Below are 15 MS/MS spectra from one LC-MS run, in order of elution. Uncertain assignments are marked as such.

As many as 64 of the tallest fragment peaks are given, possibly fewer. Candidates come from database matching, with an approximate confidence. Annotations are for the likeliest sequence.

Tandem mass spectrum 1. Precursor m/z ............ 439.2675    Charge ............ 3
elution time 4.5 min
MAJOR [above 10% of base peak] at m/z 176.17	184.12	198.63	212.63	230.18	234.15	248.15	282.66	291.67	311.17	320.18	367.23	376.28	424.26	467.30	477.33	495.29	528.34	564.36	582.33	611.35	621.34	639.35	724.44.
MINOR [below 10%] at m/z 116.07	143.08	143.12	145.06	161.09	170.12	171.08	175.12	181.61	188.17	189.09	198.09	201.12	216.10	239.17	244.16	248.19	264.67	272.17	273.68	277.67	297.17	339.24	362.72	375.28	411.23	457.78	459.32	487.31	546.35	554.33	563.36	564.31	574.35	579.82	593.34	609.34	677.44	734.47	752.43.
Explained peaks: 376.28: y1 +K[+229.1629]; 477.33: y2 +T; 239.17: y2 2+; 564.36: y3 +S; 677.44: y4 +L; 734.47: y5 +G; 367.23: b1 +[+229.1629]-H; 184.12: b1 2+; 424.26: b2 +G; 212.63: b2 2+; 495.29: b3 +A; 248.15: b3 2+; 582.33: b4 +S; 291.67: b4 2+; 639.35: b5 +G; 320.18: b5 2+; 752.43: b6 +L; 459.32: y2-H2O; 546.35: y3-H2O; 273.68: y3-H2O 2+; 564.31: b4-H2O; 282.66: b4-H2O 2+; 621.34: b5-H2O; 311.17: b5-H2O 2+; 411.23: b7-H2O 2+; 339.24: a1; 467.30: a3; 554.33: a4; 611.35: a5; 724.44: a6; 145.06: int(SG)
Sequences that fit: {"[+229.1629]-HGASGLSTK[+229.1629]": "99%"}
Mods: a TMT 6/10/11-plex tag on the N-terminus and a TMT 6/10/11-plex tag on K9; Precursor error: +11.0 ppm; Backbone bonds with an ion: 8 of 8; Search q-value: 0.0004

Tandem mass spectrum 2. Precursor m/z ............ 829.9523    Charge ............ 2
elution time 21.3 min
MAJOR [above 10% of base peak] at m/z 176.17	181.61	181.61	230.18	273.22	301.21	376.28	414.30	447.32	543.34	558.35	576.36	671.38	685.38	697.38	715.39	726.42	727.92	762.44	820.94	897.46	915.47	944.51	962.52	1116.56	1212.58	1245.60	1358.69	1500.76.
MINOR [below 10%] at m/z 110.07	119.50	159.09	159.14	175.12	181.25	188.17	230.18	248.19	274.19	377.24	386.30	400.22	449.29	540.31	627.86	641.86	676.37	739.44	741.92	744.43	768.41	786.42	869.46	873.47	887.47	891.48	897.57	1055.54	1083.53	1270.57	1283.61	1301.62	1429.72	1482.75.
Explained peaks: 376.28: y1 +K[+229.1629]; 447.32: y2 +A; 576.36: y3 +E; 762.44: y4 +W; 891.48: y5 +E; 962.52: y6 +A; 1116.56: y8 +GD[-18.0106]; 1245.60: y9 +E; 1358.69: y10 +L; 301.21: b1 +[+229.1629]-A; 414.30: b2 +L; 543.34: b3 +E; 697.38: b5 +GD[-18.0106]; 768.41: b6 +A; 897.46: b7 +E; 1083.53: b8 +W; 1212.58: b9 +E; 1283.61: b10 +A; 558.35: y3-H2O; 744.43: y4-H2O; 873.47: y5-H2O; 944.51: y6-H2O; 273.22: a1; 386.30: a2; 869.46: a7; 1055.54: a8; 820.94: p-H2O 2+; 159.09: immonium W
Sequences that fit: {"[+229.1629]-ALEGD[-18.0106]AEWEAK[+229.1629]": "65%", "[+229.1629]-ALEGDAE[-18.0106]WEAK[+229.1629]": "20%", "something unlisted": "15%"}
The site of the modification is ambiguous.

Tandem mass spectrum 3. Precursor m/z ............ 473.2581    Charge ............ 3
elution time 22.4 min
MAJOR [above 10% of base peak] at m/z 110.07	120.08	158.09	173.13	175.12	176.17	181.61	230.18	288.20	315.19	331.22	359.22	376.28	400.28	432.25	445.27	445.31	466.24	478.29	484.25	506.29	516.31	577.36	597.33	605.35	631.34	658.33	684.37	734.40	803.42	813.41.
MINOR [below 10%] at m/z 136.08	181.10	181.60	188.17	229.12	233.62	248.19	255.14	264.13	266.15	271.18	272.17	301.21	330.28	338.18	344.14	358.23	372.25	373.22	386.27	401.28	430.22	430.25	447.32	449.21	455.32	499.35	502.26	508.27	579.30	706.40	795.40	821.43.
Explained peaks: 175.12: y1 +R; 272.17: y2 +P; 373.22: y3 +T; 484.25: y4 +E[-18.0106]; 597.33: y5 +L; 684.37: y6 +S; 813.41: y7 +E; 734.40: b4; 821.43: b5 +S; 158.09: y1-NH3; 255.14: y2-NH3; 466.24: y4-H2O; 233.62: y4-H2O 2+; 795.40: y7-H2O; 803.42: b5-H2O; 229.12: int(VE); 120.08: immonium F
Sequences that fit: {"[+229.1629]-EFVESLE[-18.0106]TPR": "50%", "[+229.1629]-EFVESLET[-18.0106]PR": "40%"}
The site of the modification is ambiguous.

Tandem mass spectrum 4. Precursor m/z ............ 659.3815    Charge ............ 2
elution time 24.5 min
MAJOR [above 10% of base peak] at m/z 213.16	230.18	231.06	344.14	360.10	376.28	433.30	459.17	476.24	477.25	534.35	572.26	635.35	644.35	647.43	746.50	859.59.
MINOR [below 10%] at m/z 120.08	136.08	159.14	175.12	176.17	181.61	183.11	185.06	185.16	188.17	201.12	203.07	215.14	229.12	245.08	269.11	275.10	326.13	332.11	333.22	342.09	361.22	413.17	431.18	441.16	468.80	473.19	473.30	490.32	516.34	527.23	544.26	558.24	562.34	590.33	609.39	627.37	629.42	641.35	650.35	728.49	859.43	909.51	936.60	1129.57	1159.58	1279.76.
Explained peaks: 376.28: y1 +K[+229.1629]; 433.30: y2 +G; 534.35: y3 +T; 647.43: y4 +L; 746.50: y5 +V; 859.59: y6 +I; 231.06: b2 +DD; 360.10: b3 +E; 459.17: b4 +V; 572.26: b5 +I; 516.34: y3-H2O; 629.42: y4-H2O; 728.49: y5-H2O; 342.09: b3-H2O; 441.16: b4-H2O; 203.07: a2; 332.11: a3; 431.18: a4; 544.26: a5; 185.16: int(VI-CO); 201.12: int(EV-CO); 213.16: int(VI); 215.14: int(LT); 229.12: int(EV); 245.08: int(DE); 326.13: int(DEV-H2O); 344.14: int(DEV)
Sequences that fit: {"DDEVIVLTGK[+229.1629]": "99%"}
Mods: a TMT 6/10/11-plex tag on K10; Precursor error: +7.1 ppm; Backbone bonds with an ion: 8 of 9; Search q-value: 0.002

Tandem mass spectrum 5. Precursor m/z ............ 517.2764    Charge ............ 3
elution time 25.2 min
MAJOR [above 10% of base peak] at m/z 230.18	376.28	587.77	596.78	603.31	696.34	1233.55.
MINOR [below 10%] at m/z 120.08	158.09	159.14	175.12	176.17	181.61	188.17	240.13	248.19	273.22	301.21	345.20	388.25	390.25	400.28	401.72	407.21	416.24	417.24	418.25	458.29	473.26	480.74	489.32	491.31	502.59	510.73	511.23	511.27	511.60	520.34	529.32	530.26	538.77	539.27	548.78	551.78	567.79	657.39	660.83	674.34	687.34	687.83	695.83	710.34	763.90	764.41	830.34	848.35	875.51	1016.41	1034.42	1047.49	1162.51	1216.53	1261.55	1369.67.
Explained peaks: 376.28: y1 +K[+229.1629]; 401.72: y5 2+; 567.79: y8 2+ +GFQ; 603.31: y9 2+ +A; 345.20: b1 +[+229.1629]-D; 416.24: b2 +A; 473.26: b3 +G; 388.25: a2; 511.27: p-H2O 3+; 511.60: p-NH3 3+; 120.08: immonium F
Sequences that fit: {"[+229.1629]-DAGFQAFADK[+229.1629], carrying a sodium ion in place of a proton (+21.982 Da) at an undetermined site": "90%"}

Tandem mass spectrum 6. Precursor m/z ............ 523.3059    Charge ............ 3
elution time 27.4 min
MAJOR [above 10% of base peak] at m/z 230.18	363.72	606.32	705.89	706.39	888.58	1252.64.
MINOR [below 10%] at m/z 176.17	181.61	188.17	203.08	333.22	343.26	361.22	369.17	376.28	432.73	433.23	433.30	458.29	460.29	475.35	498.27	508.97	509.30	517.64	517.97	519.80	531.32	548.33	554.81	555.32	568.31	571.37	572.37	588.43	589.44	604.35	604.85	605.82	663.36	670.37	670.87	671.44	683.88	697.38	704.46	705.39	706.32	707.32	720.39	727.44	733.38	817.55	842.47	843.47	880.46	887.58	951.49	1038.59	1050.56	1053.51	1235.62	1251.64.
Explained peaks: 376.28: y1 +K[+229.1629]; 433.30: y2 +G; 704.46: y5 +GTI; 554.81: y9 2+; 604.35: y10 2+ +V; 361.22: b1 +[+229.1629]-M; 460.29: b2 +V; 531.32: b3 +A; 727.44: b5 +PV; 333.22: a1; 517.64: p-NH3 3+; 517.97: p-NH3 3+ isotope
Sequences that fit: {"[+229.1629]-MVAPVDGTIGK[+229.1629] + a sodium ion in place of a proton (+21.982 Da) (site open)": "40%", "something unlisted": "60%"}

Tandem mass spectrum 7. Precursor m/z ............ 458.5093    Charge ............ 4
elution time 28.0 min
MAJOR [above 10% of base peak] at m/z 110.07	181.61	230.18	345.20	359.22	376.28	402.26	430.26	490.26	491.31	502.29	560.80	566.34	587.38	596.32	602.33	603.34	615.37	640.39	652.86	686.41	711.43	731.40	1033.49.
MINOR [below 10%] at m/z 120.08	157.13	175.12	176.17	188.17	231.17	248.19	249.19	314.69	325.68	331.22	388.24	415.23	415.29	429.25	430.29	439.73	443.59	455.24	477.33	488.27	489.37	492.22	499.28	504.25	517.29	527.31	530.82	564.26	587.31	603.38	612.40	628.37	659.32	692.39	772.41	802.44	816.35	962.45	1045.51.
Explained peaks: 376.28: y1 +K[+229.1629]; 491.31: y2 +D; 628.37: y3 +H; 314.69: y3 2+; 504.25: y6 2+ +E[+21.9819]LD; 560.80: y7 2+ +I; 596.32: y8 2+ +A; 652.86: y9 2+ +L; 359.22: b1 +[+229.1629]-E; 430.26: b2 +A; 527.31: b3 +P; 640.39: b4 +L; 711.43: b5 +A; 587.31: y8-H2O 2+; 692.39: y10-H2O 2+; 331.22: a1; 402.26: a2; 612.40: a4; 110.07: immonium H
Sequences that fit: {"[+229.1629]-EAPLAIELDHDK[+229.1629] with a sodium ion in place of a proton (+21.982 Da); the site is not settled": "90%"}

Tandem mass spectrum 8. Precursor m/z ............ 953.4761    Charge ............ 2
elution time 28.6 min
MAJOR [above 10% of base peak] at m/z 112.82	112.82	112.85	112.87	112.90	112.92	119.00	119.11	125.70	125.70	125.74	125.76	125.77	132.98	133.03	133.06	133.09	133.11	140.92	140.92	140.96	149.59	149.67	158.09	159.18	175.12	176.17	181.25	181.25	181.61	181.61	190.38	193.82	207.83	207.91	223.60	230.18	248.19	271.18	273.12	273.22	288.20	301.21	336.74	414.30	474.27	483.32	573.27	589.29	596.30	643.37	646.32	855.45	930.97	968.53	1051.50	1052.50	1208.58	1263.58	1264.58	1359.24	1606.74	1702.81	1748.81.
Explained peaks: 175.12: y1 +R; 288.20: y2 +L; 474.27: y4 +GE; 589.29: y5 +D; 646.32: y6 +G; 1051.50: y9 +LYE; 1263.58: y11 +PD; 414.30: b2 +[+229.1629]-AL; 643.37: b4 +S[+27.9949]N; 855.45: b6 +PD; 968.53: b7 +L; 158.09: y1-NH3; 271.18: y2-NH3
Sequences that fit: {"[+229.1629]-ALS[+27.9949]NPDLYEGDGELR": "85%", "something unlisted": "15%"}
Mods: a TMT 6/10/11-plex tag on the N-terminus and formylation on S3; Precursor error: +3.0 ppm; Backbone bonds with an ion: 9 of 14; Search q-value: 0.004

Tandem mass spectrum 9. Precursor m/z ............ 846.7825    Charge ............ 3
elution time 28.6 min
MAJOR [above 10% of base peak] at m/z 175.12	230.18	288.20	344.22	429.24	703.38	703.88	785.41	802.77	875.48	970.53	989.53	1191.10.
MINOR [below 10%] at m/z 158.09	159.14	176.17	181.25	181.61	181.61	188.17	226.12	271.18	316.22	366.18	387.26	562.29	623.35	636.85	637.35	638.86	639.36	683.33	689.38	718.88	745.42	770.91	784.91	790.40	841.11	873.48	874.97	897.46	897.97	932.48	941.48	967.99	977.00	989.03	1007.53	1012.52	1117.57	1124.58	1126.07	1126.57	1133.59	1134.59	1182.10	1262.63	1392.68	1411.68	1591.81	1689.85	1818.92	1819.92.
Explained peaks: 175.12: y1 +R; 288.20: y2 +L; 745.42: y7; 873.48: y8 +Q; 970.53: y9 +P; 1133.59: y10 +Y; 1262.63: y11 +E; 874.97: y13 2+ +K[+229.1629]E; 932.48: y14 2+ +D; 989.03: y15 2+ +I; 344.22: b1 +[+229.1629]-N; 562.29: b2 +W[+31.9898]; 790.40: b4 +ID; 638.86: b6 2+ +K[+229.1629]E; 703.38: b7 2+ +E; 784.91: b8 2+ +Y; 897.46: b10 2+ +PQ; 1126.07: b15 2+; 158.09: y1-NH3; 271.18: y2-NH3; 967.99: b12-NH3 2+; 1117.57: b15-NH3 2+; 316.22: a1; 841.11: p-NH3 3+; 226.12: int(PQ); 639.36: b6 2+ isotope; 703.88: b7 2+ isotope; 785.41: b8 2+ isotope; 875.48: y13 2+ isotope; 897.97: b10 2+ isotope; 1134.59: y10 isotope
Sequences that fit: {"[+229.1629]-NW[+31.9898]IDK[+229.1629]EEYPQSAAIDLR": "90%"}
Mods: a TMT 6/10/11-plex tag on the N-terminus, dioxidation on W2 and a TMT 6/10/11-plex tag on K5; Precursor error: +3.5 ppm; Backbone bonds with an ion: 11 of 16

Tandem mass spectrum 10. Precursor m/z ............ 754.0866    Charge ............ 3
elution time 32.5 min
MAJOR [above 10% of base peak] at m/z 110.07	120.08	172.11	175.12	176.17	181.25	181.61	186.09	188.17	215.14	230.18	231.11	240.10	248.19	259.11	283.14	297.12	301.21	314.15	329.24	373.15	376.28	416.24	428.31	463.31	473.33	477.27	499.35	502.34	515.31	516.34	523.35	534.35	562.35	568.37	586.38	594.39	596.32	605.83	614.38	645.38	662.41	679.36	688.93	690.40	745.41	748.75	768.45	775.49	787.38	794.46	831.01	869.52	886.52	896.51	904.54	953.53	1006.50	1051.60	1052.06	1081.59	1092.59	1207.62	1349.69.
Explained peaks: 376.28: y1 +K[+229.1629]; 463.31: y2 +S; 534.35: y3 +A; 662.41: y4 +Q; 775.49: y5 +I; 904.54: y6 +E; 1051.60: y7 +F; 329.24: b1 +[+229.1629]-V; 428.31: b2 +V; 499.35: b3 +A; 614.38: b4 +S[+27.9949]; 768.45: b6 +PG; 896.51: b7 +Q; 953.53: b8 +G; 1081.59: b9 +Q; 516.34: y3-H2O; 645.38: y4-NH3; 886.52: y6-H2O; 586.38: a4; 120.08: immonium F
Sequences that fit: {"[+229.1629]-VVAS[+27.9949]PGQGQQFEIQASK[+229.1629]": "65%", "something unlisted": "35%"}

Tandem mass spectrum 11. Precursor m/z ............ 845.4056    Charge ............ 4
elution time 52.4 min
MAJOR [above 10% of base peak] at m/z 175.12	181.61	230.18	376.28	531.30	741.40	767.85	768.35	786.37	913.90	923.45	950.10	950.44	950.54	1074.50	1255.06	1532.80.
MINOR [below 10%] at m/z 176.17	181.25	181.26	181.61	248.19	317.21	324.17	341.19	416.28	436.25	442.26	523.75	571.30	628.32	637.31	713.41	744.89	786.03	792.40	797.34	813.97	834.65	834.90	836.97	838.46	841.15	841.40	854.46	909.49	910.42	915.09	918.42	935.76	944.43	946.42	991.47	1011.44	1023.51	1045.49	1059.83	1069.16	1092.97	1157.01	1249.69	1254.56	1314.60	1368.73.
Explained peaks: 175.12: y1 +R; 637.31: y5; 797.34: y6 +C[+57.0215]; 910.42: y7 +I; 1023.51: y8 +I; 767.85: y13 2+; 946.42: y18 2+; 1254.56: y23 2+; 950.10: y26 3+ +PSR; 317.21: b1 +[+229.1629]-S; 416.28: b2 +V; 531.30: b3 +D; 436.25: b6 2+ +PSR; 1314.60: y11-H2O; 854.46: b6-NH3; 950.54: b7-H2O; 792.40: b13-H2O 2+; 841.15: p-NH3 4+; 341.19: int(PSR); 768.35: y13 2+ isotope; 841.40: p-NH3 4+ isotope
Sequences that fit: {"[+229.1629]-SVDPSRPVQYEGGGADTTATDIIC[+57.0215]PMYAR, carrying a sodium ion in place of a proton (+21.982 Da) at an undetermined site": "40%", "something unlisted": "60%"}

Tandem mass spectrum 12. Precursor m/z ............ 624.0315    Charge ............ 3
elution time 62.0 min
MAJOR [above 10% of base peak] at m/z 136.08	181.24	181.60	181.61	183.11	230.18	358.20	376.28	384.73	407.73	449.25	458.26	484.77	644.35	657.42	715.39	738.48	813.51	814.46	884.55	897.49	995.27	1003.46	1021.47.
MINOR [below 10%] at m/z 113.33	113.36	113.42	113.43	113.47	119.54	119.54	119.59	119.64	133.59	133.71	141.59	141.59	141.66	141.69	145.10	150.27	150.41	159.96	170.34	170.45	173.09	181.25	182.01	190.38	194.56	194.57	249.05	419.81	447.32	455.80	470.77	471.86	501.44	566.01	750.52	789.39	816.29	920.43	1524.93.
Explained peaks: 376.28: y1 +K[+229.1629]; 447.32: y2 +A; 657.42: y4 +E[-18.0106]V; 813.51: y6 +GV; 884.55: y7 +A; 644.35: b4; 715.39: b5 +A; 814.46: b6 +V; 738.48: y5-H2O; 897.49: b7-H2O; 145.10: int(TA-CO); 173.09: int(TA)
Sequences that fit: {"[+229.1629]-DIADAVTAAGVE[-18.0106]VAK[+229.1629]": "85%", "something unlisted": "15%"}
Mods: a TMT 6/10/11-plex tag on the N-terminus, dehydration on E12 and a TMT 6/10/11-plex tag on K15; Precursor error: +6.1 ppm; Backbone bonds with an ion: 8 of 14; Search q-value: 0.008

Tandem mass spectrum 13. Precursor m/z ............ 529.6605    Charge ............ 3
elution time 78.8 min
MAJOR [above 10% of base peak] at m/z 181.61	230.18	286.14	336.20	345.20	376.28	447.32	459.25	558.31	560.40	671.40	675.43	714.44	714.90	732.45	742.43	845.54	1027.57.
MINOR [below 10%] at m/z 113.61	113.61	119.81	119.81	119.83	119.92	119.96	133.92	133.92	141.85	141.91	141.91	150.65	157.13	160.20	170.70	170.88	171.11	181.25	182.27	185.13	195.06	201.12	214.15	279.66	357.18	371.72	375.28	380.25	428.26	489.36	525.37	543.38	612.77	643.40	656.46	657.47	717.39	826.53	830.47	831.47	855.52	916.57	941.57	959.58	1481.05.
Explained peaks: 376.28: y1 +K[+229.1629]; 447.32: y2 +A; 560.40: y3 +L; 675.43: y4 +D; 732.45: y5 +G; 845.54: y6 +L; 916.57: y7 +A; 345.20: b1 +[+229.1629]-N[+0.9840]; 459.25: b2 +N; 558.31: b3 +V; 671.40: b4 +L; 742.43: b5 +A; 855.52: b6 +L; 1027.57: b8 +GD; 543.38: y3-NH3; 714.44: y5-H2O; 643.40: a4; 157.13: int(LA-CO); 171.11: int(LG); 185.13: int(LA)
Sequences that fit: {"[+229.1629]-N[+0.9840]NVLALGDLAK[+229.1629]": "98%"}
Mods: a TMT 6/10/11-plex tag on the N-terminus, deamidation on N1 and a TMT 6/10/11-plex tag on K11; Precursor error: +9.5 ppm; Backbone bonds with an ion: 10 of 10; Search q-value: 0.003

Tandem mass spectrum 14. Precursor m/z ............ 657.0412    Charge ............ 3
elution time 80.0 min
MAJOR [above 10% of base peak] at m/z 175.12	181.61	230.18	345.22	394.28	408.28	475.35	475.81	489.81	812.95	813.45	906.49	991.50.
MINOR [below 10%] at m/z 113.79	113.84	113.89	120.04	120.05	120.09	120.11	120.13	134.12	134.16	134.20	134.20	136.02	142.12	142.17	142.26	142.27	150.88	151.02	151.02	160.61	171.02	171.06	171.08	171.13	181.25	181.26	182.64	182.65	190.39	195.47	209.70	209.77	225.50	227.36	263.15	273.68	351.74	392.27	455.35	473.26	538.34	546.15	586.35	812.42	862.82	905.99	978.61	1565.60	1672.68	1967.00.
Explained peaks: 175.12: y1 +R; 345.22: y3 +AV; 991.50: y8; 351.74: b2 2+ +[+229.1629]-DK[+229.1629]; 408.28: b3 2+ +L; 978.61: b4 +Y; 489.81: b4 2+; 538.34: b5 2+ +P; 812.95: b9 2+; 813.45: b9 2+ isotope
Sequences that fit: {"[+229.1629]-DK[+229.1629]LYPFTWDAVR": "98%"}
Mods: a TMT 6/10/11-plex tag on the N-terminus and a TMT 6/10/11-plex tag on K2; Precursor error: +7.3 ppm; Backbone bonds with an ion: 6 of 11; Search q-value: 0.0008

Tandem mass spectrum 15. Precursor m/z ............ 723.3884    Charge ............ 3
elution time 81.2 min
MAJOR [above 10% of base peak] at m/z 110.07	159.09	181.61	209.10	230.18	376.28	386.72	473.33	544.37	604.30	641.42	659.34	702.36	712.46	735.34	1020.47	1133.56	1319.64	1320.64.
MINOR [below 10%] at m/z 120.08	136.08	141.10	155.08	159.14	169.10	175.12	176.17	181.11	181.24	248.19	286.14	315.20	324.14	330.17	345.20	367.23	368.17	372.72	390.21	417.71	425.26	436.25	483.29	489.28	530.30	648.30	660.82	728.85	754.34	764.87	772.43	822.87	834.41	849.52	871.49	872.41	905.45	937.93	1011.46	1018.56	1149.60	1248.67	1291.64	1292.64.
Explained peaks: 376.28: y1 +K[+229.1629]; 473.33: y2 +P; 544.37: y3 +A; 641.42: y4 +P; 712.46: y5 +A; 849.52: y6 +H; 425.26: y6 2+; 390.21: b1 +[+229.1629]-C[+57.0215]; 489.28: b2 +V; 604.30: b3 +N[+0.9840]; 735.34: b4 +M; 834.41: b5 +V; 905.45: b6 +A; 1020.47: b7 +D; 1133.56: b8 +L; 1319.64: b9 +W; 728.85: b10 2+ +H; 1018.56: y7-NH3; 1291.64: a9; 141.10: int(AP-CO); 169.10: int(AP); 181.11: int(HA-CO); 209.10: int(HA); 286.14: int(VAD); 324.14: int(WH); 110.07: immonium H; 159.09: immonium W; 1292.64: a9 isotope; 1320.64: b9 isotope
Sequences that fit: {"[+229.1629]-C[+57.0215]VN[+0.9840]MVADLWHAPAPK[+229.1629]": "99%"}
Mods: a TMT 6/10/11-plex tag on the N-terminus, carbamidomethylation on C1, deamidation on N3 and a TMT 6/10/11-plex tag on K15; Precursor error: +5.1 ppm; Backbone bonds with an ion: 14 of 14; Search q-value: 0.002

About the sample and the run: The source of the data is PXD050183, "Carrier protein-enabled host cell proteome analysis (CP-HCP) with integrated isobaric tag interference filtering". Organism(s): Escherichia coli. The study tests how a high-abundance recombinant protein (BSA) interferes with quantification of E. coli host cell proteins in TMT-multiplexed carrier-proteome experiments. It compares MS2 and MS3 (SPS with real-time search) acquisition methods and introduces an interference detection channel to flag co-isolation and co-fragmentation. The sample: strain: DH5-alpha; material: cell lysate digest; medium: LB broth. The protease used was trypsin. How were the spectra acquired? On Orbitrap Fusion, using HCD.